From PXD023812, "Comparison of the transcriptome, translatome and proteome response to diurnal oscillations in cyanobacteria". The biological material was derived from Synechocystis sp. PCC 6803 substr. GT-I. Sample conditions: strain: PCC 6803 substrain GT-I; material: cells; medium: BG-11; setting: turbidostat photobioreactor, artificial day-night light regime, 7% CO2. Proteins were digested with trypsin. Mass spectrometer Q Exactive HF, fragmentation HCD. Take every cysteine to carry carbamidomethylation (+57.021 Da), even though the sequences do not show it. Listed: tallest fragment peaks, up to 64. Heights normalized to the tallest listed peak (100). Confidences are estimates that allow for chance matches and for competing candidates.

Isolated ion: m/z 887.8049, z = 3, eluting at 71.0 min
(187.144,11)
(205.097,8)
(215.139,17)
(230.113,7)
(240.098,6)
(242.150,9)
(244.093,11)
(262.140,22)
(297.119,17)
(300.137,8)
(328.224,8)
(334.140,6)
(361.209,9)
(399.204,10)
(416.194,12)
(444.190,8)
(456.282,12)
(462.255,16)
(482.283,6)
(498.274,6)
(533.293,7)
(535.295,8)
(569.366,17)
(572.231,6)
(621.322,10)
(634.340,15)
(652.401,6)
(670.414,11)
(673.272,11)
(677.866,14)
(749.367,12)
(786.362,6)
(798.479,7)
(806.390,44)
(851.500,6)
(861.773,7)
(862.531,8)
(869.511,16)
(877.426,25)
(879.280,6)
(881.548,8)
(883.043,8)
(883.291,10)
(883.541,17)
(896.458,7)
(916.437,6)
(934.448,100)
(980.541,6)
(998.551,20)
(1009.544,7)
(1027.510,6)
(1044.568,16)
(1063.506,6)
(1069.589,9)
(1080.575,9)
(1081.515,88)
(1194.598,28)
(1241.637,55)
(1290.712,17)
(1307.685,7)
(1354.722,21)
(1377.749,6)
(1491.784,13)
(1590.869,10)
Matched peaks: 187.14 is a2, 205.10 is int(FG), 215.14 is b2, 230.11 is int(TQ), 242.15 is int(LQ), 244.09 is int(AGD), 262.14 is y2, 328.22 is b3, 361.21 is y3, 456.28 is b4, 462.26 is y4, 533.29 is y5, 569.37 is b5, 634.34 is y6, 652.40 is b6-H2O, 670.41 is b6, 749.37 is y7, 798.48 is b7, 806.39 is y8, 851.50 is b8-H2O, 869.51 is b8, 877.43 is y9, 916.44 is y10-H2O, 934.45 is y10, 980.54 is b9-H2O, 998.55 is b9, 1063.51 is y11-H2O, 1069.59 is b10, 1081.52 is y11, 1194.60 is y12, 1241.64 is b12, 1307.69 is y13, 1354.72 is b13
Candidates:
* TLLQLTQAEAGDLLLFGAGDTATVDK, 99%
Mods: none
Chemical formula: C117H193N29O41
Calculated monoisotopic mass: 2660.3909 Da
Error: +0.7 ppm
Share of listed intensity explained: 69%
Bonds covered: 22 of 25
Protein's organism: Synechocystis sp.
Measured neutral mass: 2660.393 Da
Order not fixed by the main ion series: T1-L2, G11-D12, D25-K26